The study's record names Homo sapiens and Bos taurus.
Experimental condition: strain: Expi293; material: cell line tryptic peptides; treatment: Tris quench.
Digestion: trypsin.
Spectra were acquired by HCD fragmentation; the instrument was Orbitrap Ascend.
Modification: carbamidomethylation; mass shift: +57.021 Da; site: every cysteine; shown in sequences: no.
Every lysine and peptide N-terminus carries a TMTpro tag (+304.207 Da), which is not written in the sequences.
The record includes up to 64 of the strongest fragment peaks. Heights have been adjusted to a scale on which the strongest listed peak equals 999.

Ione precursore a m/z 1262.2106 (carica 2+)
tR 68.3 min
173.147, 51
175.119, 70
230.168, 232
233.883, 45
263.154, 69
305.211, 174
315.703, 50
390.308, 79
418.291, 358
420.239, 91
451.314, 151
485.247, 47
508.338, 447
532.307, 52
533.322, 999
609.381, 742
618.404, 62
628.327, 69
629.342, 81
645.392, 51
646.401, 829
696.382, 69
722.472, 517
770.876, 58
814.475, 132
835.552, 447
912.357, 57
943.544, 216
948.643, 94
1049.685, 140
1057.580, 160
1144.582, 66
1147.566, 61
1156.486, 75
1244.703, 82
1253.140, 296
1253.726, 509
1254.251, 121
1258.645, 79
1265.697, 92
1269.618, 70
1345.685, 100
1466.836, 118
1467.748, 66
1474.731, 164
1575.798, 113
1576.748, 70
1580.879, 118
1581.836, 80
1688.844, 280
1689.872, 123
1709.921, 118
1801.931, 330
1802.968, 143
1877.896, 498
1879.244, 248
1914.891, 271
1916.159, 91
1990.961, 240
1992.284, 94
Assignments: y1+ +K 451.314; y2+ +G 508.338; y3+ +T 609.381; y4+ +I 722.472; y5+ +I 835.552; y6+ +I 948.643; y7+ +T 1049.685; y11+ 1466.836; y12+ +N 1580.879; y13+ +E 1709.921; b1+ +I 418.291; b2+ +D 533.322; b3+ +L 646.401; b6+ +PAE 943.544; b7+ +N 1057.580; b9+ +SN 1258.645; b10+ +S 1345.685; b11+ +E 1474.731; b12+ +T 1575.798; b13+ +I 1688.844; b14+ +I 1801.931; a1+ 390.308; a3+ 618.404; intact tag 305.211
Top hit: IDLPAENSNSETIIITGK 0.90
Modifications: only the fixed ones | Elemental formula: C98[13C]14H189N23[15N]4O37 | Calculated monoisotopic mass: 2522.4089 Da | Precursor mass error: -0.9 ppm | Explained intensity: 60% | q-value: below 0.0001 | Protein match: Vigilin (HDLBP, Q00341) | Organism: Homo sapiens | Neutral mass: 2522.407 Da | Residues whose order the peaks leave open: P4-A5, S8-N9